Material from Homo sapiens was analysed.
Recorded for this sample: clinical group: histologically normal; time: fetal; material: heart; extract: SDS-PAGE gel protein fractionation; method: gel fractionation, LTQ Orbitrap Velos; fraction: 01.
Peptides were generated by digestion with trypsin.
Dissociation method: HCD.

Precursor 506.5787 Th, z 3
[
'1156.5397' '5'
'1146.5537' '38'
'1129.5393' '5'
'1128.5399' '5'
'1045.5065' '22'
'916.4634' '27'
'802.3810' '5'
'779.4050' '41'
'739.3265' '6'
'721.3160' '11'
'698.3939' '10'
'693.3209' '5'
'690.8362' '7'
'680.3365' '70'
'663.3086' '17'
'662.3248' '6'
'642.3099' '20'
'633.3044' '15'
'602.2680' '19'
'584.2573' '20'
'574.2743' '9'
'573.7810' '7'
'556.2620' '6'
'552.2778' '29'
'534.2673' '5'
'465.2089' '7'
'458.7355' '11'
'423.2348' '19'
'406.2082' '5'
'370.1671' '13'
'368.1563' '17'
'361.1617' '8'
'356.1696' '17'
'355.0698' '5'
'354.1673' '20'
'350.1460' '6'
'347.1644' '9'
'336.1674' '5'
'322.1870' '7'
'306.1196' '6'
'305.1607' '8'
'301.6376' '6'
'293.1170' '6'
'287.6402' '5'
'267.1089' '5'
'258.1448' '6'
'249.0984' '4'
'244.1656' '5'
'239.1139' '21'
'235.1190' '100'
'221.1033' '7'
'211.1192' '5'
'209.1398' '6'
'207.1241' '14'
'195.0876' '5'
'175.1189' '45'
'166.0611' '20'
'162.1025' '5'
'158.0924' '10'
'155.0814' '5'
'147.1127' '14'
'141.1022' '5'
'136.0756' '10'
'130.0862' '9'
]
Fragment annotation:
mz,ion
175.1189,y(1) +R
322.1870,y(2) +F
423.2348,y(3) +T
552.2778,y(4) +Q(deam)
680.3365,y(5) +Q
779.4050,y(6) +V
916.4634,y(7) +H
458.7355,y(7)++
1045.5065,y(8) +E
1146.5537,y(9) +T
573.7810,y(9)++
642.3099,y(10)++ +H
690.8362,y(11)++ +P
235.1190,b(2) +HP
602.2680,b(5) +HTE
301.6376,b(5)++
739.3265,b(6) +H
370.1671,b(6)++
158.0924,y(1)-NH3
305.1607,y(2)-NH3
406.2082,y(3)-NH3
534.2673,y(4)-H2O
662.3248,y(5)-H2O
663.3086,y(5)-NH3
1128.5399,y(9)-H2O
633.3044,y(10)-H2O++
354.1673,b(3)-H2O
584.2573,b(5)-H2O
721.3160,b(6)-H2O
361.1617,b(6)-H2O++
207.1241,a(2)
574.2743,a(5)
211.1192,int. HT-CO
221.1033,int. HT-H2O
239.1139,int. HT
249.0984,int. EH-H2O
267.1089,int. EH
336.1674,int. PHT
350.1460,int. HTE-H2O
368.1563,int. HTE
465.2089,int. PHTE
1129.5393,y(9)-H2O isotope
ID: HPHTEHVQQ(deam)TFR, 98%
Modified residues: deamidation on Q9
Theoretical neutral mass: 1516.7171 Da
Explained intensity: 81%
From protein: Heat shock protein beta-7 (HSPB7, Q9UBY9)
Precursor neutral mass: 1516.714 Da